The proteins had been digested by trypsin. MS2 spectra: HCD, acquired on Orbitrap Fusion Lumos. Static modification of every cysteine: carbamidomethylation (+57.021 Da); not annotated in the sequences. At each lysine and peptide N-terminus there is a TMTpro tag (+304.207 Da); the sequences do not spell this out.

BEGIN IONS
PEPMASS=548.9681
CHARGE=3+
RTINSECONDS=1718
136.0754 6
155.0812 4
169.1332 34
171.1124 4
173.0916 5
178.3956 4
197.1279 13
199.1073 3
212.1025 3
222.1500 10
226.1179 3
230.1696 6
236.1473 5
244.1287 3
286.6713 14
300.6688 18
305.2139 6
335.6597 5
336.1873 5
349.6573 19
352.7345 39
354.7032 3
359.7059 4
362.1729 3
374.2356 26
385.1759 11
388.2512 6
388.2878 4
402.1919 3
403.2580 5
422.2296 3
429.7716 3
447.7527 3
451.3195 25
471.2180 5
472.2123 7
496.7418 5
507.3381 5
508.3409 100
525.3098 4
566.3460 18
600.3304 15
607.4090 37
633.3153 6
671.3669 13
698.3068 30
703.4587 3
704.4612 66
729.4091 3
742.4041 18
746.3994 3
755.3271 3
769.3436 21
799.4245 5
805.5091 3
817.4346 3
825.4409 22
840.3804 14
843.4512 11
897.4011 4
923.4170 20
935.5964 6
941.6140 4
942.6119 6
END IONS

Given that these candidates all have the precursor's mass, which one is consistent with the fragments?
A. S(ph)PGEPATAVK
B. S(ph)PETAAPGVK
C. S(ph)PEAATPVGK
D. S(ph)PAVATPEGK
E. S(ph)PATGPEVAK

Answer C: S(ph)PEAATPVGK. Series b and y, matched ions: 4 for A, 7 for B, 11 for C, 3 for D and 2 for E.

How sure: secure, 99%
Peaks accounted for: y1 = 451.3195, y2 = 508.3409, y3 = 607.4090, y4 = 704.4612, y4^2 = 352.7345, y5 = 805.5091, y5^2 = 403.2580, b1 = 472.2123, b3 = 698.3068, b4 = 769.3436, b5 = 840.3804, y6-H2O^2 = 429.7716, b3-H3PO4 = 600.3304, b4-H3PO4 = 671.3669, b5-H3PO4 = 742.4041, b6-H3PO4 = 843.4512, b6-H2O = 923.4170, int AT-H2O = 155.0812, int PV-CO = 169.1332, int TP-CO = 171.1124, int AT = 173.0916, int PV = 197.1279, int TP = 199.1073, int AAT-H2O = 226.1179, int AAT = 244.1287, intact tag = 305.2139